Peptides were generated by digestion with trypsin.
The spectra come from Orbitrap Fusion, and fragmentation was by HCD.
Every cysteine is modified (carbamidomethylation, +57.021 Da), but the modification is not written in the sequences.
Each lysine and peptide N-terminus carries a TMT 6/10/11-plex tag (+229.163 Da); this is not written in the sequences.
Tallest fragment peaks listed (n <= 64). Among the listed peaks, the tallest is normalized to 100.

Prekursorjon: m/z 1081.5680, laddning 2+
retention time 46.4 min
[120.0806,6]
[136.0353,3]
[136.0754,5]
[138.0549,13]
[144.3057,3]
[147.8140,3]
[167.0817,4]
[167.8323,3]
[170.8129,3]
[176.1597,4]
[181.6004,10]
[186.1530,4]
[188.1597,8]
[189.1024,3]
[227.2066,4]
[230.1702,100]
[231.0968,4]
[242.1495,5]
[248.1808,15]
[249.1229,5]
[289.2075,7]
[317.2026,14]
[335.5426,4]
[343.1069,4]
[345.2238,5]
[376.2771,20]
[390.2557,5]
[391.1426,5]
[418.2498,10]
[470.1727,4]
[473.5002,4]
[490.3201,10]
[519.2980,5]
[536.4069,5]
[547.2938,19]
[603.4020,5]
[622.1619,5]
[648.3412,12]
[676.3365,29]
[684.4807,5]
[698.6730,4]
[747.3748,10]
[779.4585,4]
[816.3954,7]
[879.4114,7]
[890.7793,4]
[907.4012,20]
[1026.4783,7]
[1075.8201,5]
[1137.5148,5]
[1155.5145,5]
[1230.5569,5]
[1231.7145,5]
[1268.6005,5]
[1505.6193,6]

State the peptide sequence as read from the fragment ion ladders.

The precursor appears at m/z 1081.5680 with charge 2+; its neutral mass is 2161.121 Da.

y series | from C-terminus | start H2O + H+ (19.018):
y1 376.2771: +357.2593 = K(+229.16)
y2 490.3201: +114.0430 = N
y3 603.4020: +113.0819 = L/I
The gap from the last y ion to the whole peptide (MH+) is 1558.73, which corresponds to a gap, not read here

b ladder as read from the N-terminus, with a proton (1.007) as the base:
b1 317.2026: +316.1953 = S with the terminal +229.16
b2 418.2498: +101.0472 = T
b3 547.2938: +129.0440 = E
b4 676.3365: +129.0427 = E
b5 747.3748: +71.0383 = A
b6 907.4012: +160.0264 = C(+57.02)
b8 1155.5145: +248.1133 = a gap (could be F + T, in either order)
b9 1268.6005: +113.0860 = L/I

Given the precursor mass, the b ion at 1268.6005 and the y ion at 603.4020 break bonds that are 291.13 apart: a gap (could be Q + Y, in either order)

Together the steps give STEEAC<248.1133>L<291.13>LNK, with each open stretch written as its mass. Any L could be I.

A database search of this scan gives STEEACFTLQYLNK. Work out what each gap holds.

248.1133 = FT (calculated 248.116)
291.13 = QY (calculated 291.122)
Total: 2161.113 Da calculated, 2161.121 Da from the precursor.

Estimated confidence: 99%
Annotated peaks: 120.0806: F immonium | 136.0754: Y immonium | 230.1702: whole tag | 289.2075: a1 | 317.2026: b1 | 376.2771: y1 | 390.2557: a2 | 418.2498: b2 | 490.3201: y2 | 519.2980: a3 | 547.2938: b3 | 603.4020: y3 | 648.3412: a4 | 676.3365: b4 | 747.3748: b5 | 879.4114: a6 | 907.4012: b6 | 1137.5148: b8-H2O | 1155.5145: b8 | 1268.6005: b9